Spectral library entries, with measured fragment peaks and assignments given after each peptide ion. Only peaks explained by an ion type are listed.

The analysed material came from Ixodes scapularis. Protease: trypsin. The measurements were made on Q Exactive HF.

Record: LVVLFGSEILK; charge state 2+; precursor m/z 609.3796
• 102.055	237 = imm(E)
• 120.081	1787 = imm(F)
• 129.102	729 = y1-H2O
• 130.086	376 = y1-NH3
• 147.113	1089 = y1
• 171.149	247 = int. VV-CO
• 185.165	10000 = a2
• 199.143	372 = int. VV
• 213.160	7808 = b2
• 217.081	398 = int. SE
• 233.165	355 = int. LF-CO
• 243.133	251 = int. EI
• 256.093	262 = int. GSE-H2O
• 260.197	1093 = y2
• 261.160	364 = int. LF
• 274.101	421 = int. GSE
• 312.226	1599 = b3
• 330.169	231 = int. SEI
• 373.278	995 = y3
• 387.186	1049 = int. GSEI
• 421.171	1067 = int. FGSE
• 502.325	290 = y4
• 629.341	246 = y6-NH3
• 646.378	1724 = y6
• 793.444	2625 = y7
• 906.536	654 = y8
• 1005.586	429 = y9
Confidence in the match: almost certain

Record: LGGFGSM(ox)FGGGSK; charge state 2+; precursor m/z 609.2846
• 120.081	10000 = imm(F)
• 129.102	2147 = y1-H2O
• 130.086	1121 = y1-NH3
• 143.118	1111 = a2
• 147.113	1593 = y1
• 171.113	4324 = b2
• 177.102	3595 = int. GF-CO
• 205.097	1060 = int. GF
• 228.134	3242 = b3
• 262.118	300 = int. GGF
• 291.168	453 = y3
• 330.180	394 = y4-H2O
• 348.186	1358 = y4
• 387.197	444 = y5-H2O
• 405.208	4336 = y5
• 534.267	463 = y6-H2O
• 552.276	4676 = y6
• 635.312	2005 = y7-CH4SO
• 699.309	554 = y7
• 722.350	1479 = y8-CH4SO
• 779.368	8166 = y9-CH4SO
• 786.348	451 = y8
• 843.373	3932 = y9
• 926.435	615 = y10-CH4SO
• 983.459	659 = y11-CH4SO
• 1040.474	1017 = y12-CH4SO
Confidence in the match: almost certain

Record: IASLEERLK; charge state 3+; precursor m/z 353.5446
• 157.134	1793 = a2
• 185.129	754 = b2
• 254.150	3337 = b3-H2O
• 328.690	951 = y5-H2O(2+)
• 394.240	309 = y6(2+)
• 416.299	2025 = y3
• 527.333	333 = y4-H2O
• 545.341	4117 = y4
• 656.372	1114 = y5-H2O
• 657.364	764 = y5-NH3
• 674.385	10000 = y5
• 787.464	1706 = y6
Confidence in the match: highly likely

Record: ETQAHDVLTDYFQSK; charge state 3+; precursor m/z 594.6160
• 101.071	509 = imm(Q)
• 110.071	2042 = imm(H)
• 120.081	2046 = imm(F)
• 129.102	1765 = y1-H2O
• 136.076	3499 = imm(Y)
• 147.114	379 = y1
• 216.132	428 = y2-H2O
• 217.082	938 = int. TD
• 234.145	1754 = y2
• 251.103	576 = int. DY-CO
• 253.093	836 = int. HD
• 276.133	841 = int. FQ
• 279.097	680 = int. DY
• 311.140	429 = int. YF
• 344.194	812 = y3-H2O
• 345.179	687 = y3-NH3
• 362.199	561 = y3
• 380.146	641 = int. TDY
• 509.270	3223 = y4
• 549.244	764 = b5-H2O
• 664.269	10000 = b6-H2O
• 672.335	3120 = y5
• 682.272	723 = b6
• 763.337	4575 = b7-H2O
• 787.363	1120 = y6
• 888.409	1282 = y7
Confidence in the match: almost certain